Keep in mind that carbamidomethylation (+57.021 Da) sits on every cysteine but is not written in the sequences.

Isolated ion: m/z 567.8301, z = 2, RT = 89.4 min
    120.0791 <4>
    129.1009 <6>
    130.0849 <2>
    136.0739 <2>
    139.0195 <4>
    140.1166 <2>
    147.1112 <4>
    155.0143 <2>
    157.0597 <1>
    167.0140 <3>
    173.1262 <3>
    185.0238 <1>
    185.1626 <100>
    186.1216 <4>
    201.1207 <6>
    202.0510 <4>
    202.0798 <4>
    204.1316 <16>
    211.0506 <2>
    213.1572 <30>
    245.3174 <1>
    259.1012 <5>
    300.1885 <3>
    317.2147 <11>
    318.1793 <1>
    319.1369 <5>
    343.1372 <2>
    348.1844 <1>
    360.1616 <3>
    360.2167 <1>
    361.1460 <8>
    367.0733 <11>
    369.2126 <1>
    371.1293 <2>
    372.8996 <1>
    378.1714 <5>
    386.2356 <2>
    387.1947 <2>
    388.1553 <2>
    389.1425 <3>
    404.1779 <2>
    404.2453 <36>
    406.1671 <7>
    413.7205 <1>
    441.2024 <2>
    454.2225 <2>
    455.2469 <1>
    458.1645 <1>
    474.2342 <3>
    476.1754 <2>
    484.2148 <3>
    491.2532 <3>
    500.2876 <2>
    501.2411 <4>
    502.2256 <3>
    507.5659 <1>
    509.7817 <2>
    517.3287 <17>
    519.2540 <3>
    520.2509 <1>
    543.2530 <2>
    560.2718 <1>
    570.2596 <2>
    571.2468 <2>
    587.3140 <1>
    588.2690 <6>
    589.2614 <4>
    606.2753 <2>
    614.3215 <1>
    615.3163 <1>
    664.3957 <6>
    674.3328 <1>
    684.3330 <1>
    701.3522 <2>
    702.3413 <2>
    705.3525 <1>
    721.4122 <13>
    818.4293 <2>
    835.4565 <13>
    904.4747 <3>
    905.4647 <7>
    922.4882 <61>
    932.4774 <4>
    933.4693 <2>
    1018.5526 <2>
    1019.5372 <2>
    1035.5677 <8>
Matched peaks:
185.1626: a2
922.4882: y9
404.2453: y4
213.1572: b2
517.3287: y5
204.1316: y2
721.4122: y7
835.4565: y8
317.2147: y3
1035.5677: y10
905.4647: y9-NH3
406.1671: internal SNGF
129.1009: y1-H2O
201.1207: internal LS
664.3957: y6
259.1012: internal SNG
319.1369: internal NGF
186.1216: y2-H2O
147.1112: y1
202.0798: internal SN
120.0791: imm. F
300.1885: b3
904.4747: y9-H2O
173.1262: internal LS-CO
386.2356: y4-H2O
818.4293: b8
1018.5526: y10-NH3
130.0849: y1-NH3
454.2225: b5-NH3
318.1793: internal GFI
Top hit: VLSNGFISLGK - 99%
PTMs: none; Molecular formula: C52H87N13O15; Explained intensity: 74%; Measured neutral mass: 1133.646 Da

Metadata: Sample details: organism: Nicotiana benthamiana. enzyme=trypsin. How were the spectra acquired? On Orbitrap Exploris 480, using HCD.